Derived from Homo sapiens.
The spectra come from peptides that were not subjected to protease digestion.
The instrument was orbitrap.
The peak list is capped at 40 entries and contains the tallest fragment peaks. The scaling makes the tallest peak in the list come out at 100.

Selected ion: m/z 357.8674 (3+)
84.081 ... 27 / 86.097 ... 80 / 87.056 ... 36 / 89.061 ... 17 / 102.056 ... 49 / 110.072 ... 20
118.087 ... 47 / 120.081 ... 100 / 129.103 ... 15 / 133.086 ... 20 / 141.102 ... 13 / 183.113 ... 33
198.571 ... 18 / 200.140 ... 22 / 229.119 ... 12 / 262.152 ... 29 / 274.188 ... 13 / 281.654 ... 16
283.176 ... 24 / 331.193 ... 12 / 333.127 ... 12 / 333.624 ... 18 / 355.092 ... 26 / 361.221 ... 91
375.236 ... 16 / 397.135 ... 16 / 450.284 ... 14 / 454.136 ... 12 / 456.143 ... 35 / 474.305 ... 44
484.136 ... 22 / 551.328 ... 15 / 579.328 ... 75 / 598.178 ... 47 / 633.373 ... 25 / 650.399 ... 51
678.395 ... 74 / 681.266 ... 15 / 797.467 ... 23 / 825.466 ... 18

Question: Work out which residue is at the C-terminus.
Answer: Valine, symbol V.

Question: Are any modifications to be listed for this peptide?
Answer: The answer is no.

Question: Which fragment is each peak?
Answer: 118.09 y_1 +V, 200.14 b_2 +KA, 450.28 b_4 +IH, 579.33 b_5 +E, 678.40 b_6 +V, 825.47 b_7 +F, 229.12 y_2-H2O, 183.11 b_2-NH3, 281.65 b_5-NH3++, 650.40 a_6, 797.47 a_7, 84.08 K-NH3 immonium, 86.10 L/I immonium, 102.06 E immonium, 110.07 H immonium, 120.08 F immonium

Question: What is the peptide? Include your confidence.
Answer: {"KAIHEVFEV": "99%"}

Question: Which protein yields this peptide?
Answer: Ras-related GTP-binding protein C (RRAGC, Q9HB90), residues 361 to 369; it is shared, with other genes numbering 1.

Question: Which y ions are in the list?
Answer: y1.

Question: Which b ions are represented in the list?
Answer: b2, b4, b5, b6 and b7.